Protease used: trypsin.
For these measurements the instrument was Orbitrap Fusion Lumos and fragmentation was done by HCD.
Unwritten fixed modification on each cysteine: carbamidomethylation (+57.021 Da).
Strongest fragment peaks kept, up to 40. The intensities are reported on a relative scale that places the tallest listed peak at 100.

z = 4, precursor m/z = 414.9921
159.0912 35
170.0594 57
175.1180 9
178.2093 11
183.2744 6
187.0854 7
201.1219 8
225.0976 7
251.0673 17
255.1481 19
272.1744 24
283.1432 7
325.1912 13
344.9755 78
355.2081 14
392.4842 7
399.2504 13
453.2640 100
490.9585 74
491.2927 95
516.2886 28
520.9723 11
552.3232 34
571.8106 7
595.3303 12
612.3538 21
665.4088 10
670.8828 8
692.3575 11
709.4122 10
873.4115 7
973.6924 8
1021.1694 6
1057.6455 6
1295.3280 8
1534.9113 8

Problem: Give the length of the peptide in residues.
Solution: Peptide length = 15 residues.

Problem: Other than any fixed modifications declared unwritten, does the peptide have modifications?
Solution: No modification to report.

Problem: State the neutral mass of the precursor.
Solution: 1655.939 Da, obtained as 4 × (m/z − 1.00728).

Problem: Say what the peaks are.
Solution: 175.1180 y(1); 272.1744 y(2); 612.3538 y(5); 709.4122 y(6); 355.2081 y(6)++; 516.2886 y(10)++; 453.2640 y(13)+++; 490.9585 y(14)+++; 255.1481 y(2)-NH3; 595.3303 y(5)-NH3; 670.8828 y(13)-NH3++; 159.0912 W immonium; 491.2927 y(14)+++ isotope

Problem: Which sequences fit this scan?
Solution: WIAVRPGAPPPSRPR (near certain, 99%)

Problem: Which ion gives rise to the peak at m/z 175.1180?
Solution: m/z 175.1180 = y(1); the last residue (R), charge 1+.

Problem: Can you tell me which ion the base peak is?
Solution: m/z 453.2640 is identified as y(13)+++, representing the last 13 residues (AVRPGAPPPSRPR), charge 3+.

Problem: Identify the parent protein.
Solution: DUF4328 domain-containing protein (MSMEI_6256, I7GAT1), residues 62 to 76.